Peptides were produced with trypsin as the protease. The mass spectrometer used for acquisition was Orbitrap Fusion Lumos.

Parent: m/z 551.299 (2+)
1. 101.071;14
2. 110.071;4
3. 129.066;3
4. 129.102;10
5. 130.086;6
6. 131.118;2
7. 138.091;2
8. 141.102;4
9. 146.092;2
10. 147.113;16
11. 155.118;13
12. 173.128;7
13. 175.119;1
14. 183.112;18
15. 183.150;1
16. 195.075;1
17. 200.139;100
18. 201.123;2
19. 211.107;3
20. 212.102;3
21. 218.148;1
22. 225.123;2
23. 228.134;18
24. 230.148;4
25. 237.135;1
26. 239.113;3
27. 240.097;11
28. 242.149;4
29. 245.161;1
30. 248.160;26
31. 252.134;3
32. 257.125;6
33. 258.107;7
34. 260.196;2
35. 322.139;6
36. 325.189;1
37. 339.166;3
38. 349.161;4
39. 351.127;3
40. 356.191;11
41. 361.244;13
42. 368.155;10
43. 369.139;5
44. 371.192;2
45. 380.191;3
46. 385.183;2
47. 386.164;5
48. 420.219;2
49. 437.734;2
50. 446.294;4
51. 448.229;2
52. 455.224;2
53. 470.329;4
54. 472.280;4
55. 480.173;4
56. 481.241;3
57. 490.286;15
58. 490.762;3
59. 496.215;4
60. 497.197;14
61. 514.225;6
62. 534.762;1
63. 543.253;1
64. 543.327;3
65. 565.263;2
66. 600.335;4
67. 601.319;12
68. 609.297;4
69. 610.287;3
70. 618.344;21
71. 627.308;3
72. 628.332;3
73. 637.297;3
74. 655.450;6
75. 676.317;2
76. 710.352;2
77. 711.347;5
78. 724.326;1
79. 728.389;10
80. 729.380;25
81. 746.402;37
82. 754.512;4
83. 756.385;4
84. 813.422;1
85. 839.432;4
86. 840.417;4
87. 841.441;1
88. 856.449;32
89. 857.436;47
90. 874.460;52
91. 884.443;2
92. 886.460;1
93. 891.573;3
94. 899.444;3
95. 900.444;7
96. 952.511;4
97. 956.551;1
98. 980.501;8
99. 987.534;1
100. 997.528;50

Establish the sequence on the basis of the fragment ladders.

The precursor at m/z 551.299, charge 2+, has a neutral mass of 1100.583 Da.

y series | from C-terminus | start H2O + H+ (19.018):
y1 147.113: +128.095 = K
y2 248.160: +101.047 = T
y3 361.244: +113.084 = L/I
y4 490.286: +129.042 = E
y5 618.344: +128.058 = Q
y6 746.402: +128.058 = Q
y7 874.460: +128.058 = Q
From the last y ion to the whole peptide (MH+): 227.13 = tentatively A + R, or L/I + N, or Q + V, order unknown

In the b series, reading runs from the N-terminus and begins at a proton (1.007):
b2 228.134: +227.127 = tentatively A + R, or L/I + N, or Q + V, order unknown
b3 356.191: +128.057 = Q

These singly charged ions give only part of the sequence: [227.127 Da]QQQELTK. L stands for leucine or isoleucine, which have the same mass.

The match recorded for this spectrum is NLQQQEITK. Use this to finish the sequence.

The gap of 227.127 is NL, calculated 227.127.
The peptide's calculated mass is 1100.583 Da.

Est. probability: 99%
Labelled peaks: 200.139 = a2, 874.460 = y7, 857.436 = y7-17, 746.402 = y6, 856.449 = y7-18, 248.160 = y2, 729.380 = y6-17, 618.344 = y5, 228.134 = b2, 147.113 = y1, 490.286 = y4, 101.071 = imm. Q, 361.244 = y3, 601.319 = y5-17, 356.191 = b3, 240.097 = internal QE-18, 129.102 = y1-18, 728.389 = y6-18, 368.155 = internal QQE-18, 258.107 = internal QE, 257.125 = internal QQ, 130.086 = y1-17, 514.225 = internal QQQE, 386.164 = internal QQE, 242.149 = internal LQ, 600.335 = y5-18, 230.148 = y2-18, 472.280 = y4-18, 339.166 = b3-17, 211.107 = b2-17, 371.192 = internal QEI, 385.183 = internal QQQ, 437.734 = y7(2+), 237.135 = y4-17(2+), 724.326 = b6-17